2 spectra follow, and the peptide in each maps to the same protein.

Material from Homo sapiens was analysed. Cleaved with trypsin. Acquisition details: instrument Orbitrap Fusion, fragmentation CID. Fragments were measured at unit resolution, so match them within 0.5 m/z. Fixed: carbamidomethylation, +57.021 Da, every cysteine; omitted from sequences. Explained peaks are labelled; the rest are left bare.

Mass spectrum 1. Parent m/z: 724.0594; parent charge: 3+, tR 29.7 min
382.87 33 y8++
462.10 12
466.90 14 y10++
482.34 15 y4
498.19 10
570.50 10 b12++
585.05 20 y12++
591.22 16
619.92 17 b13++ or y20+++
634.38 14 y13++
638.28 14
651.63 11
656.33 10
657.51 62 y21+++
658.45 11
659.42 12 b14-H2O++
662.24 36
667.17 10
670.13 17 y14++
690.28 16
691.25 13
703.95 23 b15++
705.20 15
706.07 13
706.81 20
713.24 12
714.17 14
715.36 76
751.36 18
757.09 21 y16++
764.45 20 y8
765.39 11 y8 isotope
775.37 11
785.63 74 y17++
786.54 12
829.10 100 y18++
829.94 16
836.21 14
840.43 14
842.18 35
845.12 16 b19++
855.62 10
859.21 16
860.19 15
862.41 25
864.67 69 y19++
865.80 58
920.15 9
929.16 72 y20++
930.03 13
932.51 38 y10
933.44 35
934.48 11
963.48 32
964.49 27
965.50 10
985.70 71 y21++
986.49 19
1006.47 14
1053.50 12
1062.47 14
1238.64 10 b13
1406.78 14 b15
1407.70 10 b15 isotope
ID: VTIEASGSSAVHVPAPGGAPPIR, 0.99

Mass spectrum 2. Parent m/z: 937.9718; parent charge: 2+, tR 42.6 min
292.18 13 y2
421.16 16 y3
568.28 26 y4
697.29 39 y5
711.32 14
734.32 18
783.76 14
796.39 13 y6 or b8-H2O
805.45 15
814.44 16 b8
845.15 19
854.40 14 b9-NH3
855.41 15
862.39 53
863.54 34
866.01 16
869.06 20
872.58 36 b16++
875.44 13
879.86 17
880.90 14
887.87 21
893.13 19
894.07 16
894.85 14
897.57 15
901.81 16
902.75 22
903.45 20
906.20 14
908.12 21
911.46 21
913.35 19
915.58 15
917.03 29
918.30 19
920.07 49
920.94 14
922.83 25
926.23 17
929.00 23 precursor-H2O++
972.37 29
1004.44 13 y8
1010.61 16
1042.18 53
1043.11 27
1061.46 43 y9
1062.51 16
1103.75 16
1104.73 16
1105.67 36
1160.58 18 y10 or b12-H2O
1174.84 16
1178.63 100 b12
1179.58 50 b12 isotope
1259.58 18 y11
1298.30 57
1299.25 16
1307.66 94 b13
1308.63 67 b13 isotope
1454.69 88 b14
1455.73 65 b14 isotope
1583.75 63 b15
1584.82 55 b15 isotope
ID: TSVQTVVVGHAVEFECL, 0.99

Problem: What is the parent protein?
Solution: Basement membrane-specific heparan sulfate proteoglycan core protein (HSPG2, P98160).